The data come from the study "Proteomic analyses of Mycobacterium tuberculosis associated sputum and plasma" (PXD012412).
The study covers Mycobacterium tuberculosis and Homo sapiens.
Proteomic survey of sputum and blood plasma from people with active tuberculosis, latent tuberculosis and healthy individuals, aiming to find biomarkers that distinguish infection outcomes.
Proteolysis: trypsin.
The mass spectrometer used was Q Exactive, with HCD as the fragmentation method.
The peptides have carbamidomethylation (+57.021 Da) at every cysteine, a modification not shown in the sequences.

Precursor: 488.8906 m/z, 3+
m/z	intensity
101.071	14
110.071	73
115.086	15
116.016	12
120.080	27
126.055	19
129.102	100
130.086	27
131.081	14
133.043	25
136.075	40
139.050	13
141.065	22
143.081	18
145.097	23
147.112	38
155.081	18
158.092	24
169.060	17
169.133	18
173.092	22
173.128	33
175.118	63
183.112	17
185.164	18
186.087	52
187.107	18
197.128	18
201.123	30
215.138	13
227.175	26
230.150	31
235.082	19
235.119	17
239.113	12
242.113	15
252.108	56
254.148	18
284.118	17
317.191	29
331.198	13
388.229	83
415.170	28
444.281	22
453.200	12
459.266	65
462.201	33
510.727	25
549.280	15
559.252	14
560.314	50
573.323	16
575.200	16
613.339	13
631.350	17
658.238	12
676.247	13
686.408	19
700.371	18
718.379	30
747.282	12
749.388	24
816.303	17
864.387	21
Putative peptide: NHYCTASATAAAAR, 99%
Elemental formula: C59H93N21O21S | Intensity explained: 48% | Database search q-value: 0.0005 | Species: Homo sapiens | Neutral mass: 1463.650 Da | Residues whose order the peaks leave open: N1-H2
Annotation:
ion	m/z
immonium H	110.071
internal AA-CO	115.086
immonium C(cam)	133.043
immonium Y	136.075
internal AA	143.081
internal TA-CO	145.097
internal TA-H2O	155.081
y_1-NH3	158.092
internal TA	173.092
y_1	175.118
b_2-NH3	235.082
b_2	252.108
y_3	317.191
y_4	388.229
b_3	415.170
y_5	459.266
y_6	560.314
b_4	575.200
y_7-H2O	613.339
y_7	631.350
b_5-H2O	658.238
b_5	676.247
y_8-H2O	700.371
y_8	718.379
b_6	747.282
b_7-H2O	816.303